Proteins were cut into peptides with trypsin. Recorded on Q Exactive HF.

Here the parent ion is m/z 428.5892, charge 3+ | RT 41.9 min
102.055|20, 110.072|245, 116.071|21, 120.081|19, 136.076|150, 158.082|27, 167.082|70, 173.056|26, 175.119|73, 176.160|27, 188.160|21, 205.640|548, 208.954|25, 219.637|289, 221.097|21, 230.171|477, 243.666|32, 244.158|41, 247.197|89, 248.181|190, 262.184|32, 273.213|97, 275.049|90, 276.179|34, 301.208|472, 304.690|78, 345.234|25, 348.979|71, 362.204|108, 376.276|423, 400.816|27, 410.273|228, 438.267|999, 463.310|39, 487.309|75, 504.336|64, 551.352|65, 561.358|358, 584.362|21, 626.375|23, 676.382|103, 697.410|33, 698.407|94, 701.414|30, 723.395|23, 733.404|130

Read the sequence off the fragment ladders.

The neutral mass is 1282.746 Da for the 3+ precursor at m/z 428.5892.

y ladder, starting at 19.018 for water plus a proton, read from the C-terminus:
y1 376.276: +357.258 = K(+229.16)
y2 504.336: +128.060 = Q
y3 561.358: +57.022 = G
y4 676.382: +115.024 = a mass that would fit D
y5 733.404: +57.022 = G
What is left from the last y ion to MH+: 550.35 = unidentified residues

b ions, from the N-terminus, starting at a proton (1.007):
b1 301.208: +300.201 = A with the terminal +229.16
b2 438.267: +137.059 = H
b3 551.352: +113.085 = L/I
b5 723.395: +172.043 = a mass that would fit D + G
MH+ less water exceeds the last b ion by 542.35, corresponding to unidentified residues

Result: (tmt)-AHLG[115.024]GQK(tmt), incomplete where a mass is shown. Read L as L or I.

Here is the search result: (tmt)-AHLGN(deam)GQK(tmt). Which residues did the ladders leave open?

- N(deam): calculated 115.027, observed 115.024
Total: 1282.740 Da calculated, 1282.746 Da from the precursor.

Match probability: 99%
Fragment matches: 438.267 [b2], 230.171 [tag ion], 301.208 [b1], 376.276 [y1], 561.358 [y3], 219.637 [b2 2+], 110.072 [immonium H], 410.273 [a2], 733.404 [y5], 362.204 [b5 2+], 676.382 [y4], 273.213 [a1], 304.690 [b4 2+], 487.309 [y2-NH3], 551.352 [b3], 504.336 [y2], 244.158 [y2-NH3 2+], 276.179 [b3 2+], 173.056 [GN(deam) internal], 723.395 [b5]